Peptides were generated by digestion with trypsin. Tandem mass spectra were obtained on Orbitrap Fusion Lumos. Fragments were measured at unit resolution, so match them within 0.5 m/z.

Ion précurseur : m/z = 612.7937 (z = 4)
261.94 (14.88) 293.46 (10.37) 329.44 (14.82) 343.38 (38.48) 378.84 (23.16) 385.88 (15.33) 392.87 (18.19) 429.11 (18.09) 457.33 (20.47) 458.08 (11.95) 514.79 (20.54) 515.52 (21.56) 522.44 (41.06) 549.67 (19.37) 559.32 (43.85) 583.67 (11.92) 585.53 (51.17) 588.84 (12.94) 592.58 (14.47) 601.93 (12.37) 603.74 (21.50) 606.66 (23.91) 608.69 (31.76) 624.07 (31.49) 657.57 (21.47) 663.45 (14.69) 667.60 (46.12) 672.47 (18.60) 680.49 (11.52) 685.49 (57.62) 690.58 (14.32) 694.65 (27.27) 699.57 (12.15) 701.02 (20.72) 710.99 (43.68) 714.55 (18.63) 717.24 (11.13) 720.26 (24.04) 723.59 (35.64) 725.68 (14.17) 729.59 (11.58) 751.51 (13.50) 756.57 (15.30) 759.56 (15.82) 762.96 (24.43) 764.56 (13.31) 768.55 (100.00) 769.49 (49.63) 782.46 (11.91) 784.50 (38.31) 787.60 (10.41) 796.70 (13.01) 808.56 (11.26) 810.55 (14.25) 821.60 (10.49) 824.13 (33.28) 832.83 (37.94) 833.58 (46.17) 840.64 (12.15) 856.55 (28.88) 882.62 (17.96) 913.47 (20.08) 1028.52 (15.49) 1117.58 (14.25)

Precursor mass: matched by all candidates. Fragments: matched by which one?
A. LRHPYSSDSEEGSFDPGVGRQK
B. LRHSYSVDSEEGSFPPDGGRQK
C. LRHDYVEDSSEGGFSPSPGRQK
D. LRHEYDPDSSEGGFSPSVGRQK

Pick C, LRHDYVEDSSEGGFSPSPGRQK. The b and y ions that match come to 8 for A, 5 for B, 32 for C and 6 for D.

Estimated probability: 99%
Peak labels: y15^2 768.55; b5 685.49; y5 585.53; y7 769.49; y13^2 667.60; y11^2 559.32; y14^2 710.99; b4 522.44; b5^2 343.38; b6 784.50; y16^2 832.83; b13^2 723.59; precursor-H2O^4 608.69; y12^2 624.07; y8 856.55; b7^2 457.33; b7 913.47; b13-H2O^2 714.55; y6 672.47; b6^2 392.87; y17^2 882.62; b8 1028.52; b4^2 261.94; y11 1117.58; y7-H2O 751.51; b10^2 601.93; b15^2 840.64; y5^2 293.46